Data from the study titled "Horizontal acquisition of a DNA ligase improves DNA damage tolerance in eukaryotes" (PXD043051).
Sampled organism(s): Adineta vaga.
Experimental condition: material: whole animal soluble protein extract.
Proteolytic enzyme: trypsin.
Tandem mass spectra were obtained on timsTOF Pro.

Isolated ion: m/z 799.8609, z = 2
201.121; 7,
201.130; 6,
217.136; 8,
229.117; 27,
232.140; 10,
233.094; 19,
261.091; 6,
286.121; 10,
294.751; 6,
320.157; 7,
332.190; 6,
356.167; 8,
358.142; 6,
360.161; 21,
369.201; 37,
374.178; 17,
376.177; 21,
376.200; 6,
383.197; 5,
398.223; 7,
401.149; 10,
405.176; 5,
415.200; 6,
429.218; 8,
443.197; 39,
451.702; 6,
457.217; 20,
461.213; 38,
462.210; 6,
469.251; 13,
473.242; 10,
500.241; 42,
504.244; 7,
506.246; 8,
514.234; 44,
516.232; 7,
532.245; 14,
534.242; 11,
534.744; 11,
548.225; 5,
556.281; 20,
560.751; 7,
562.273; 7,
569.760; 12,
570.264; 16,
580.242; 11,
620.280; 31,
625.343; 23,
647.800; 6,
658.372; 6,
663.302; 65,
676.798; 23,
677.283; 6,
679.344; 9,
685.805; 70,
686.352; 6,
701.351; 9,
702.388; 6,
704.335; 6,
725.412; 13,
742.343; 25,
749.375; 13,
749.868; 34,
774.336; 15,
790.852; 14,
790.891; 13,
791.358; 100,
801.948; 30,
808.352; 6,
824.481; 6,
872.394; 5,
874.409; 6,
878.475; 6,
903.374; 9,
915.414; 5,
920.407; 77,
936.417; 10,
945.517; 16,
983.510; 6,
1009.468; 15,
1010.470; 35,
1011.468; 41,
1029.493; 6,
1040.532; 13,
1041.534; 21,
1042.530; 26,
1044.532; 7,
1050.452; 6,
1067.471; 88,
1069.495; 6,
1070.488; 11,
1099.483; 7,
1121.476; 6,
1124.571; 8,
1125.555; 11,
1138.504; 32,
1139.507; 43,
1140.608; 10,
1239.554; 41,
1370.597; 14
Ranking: unknown
Precursor neutral mass: 1597.707 Da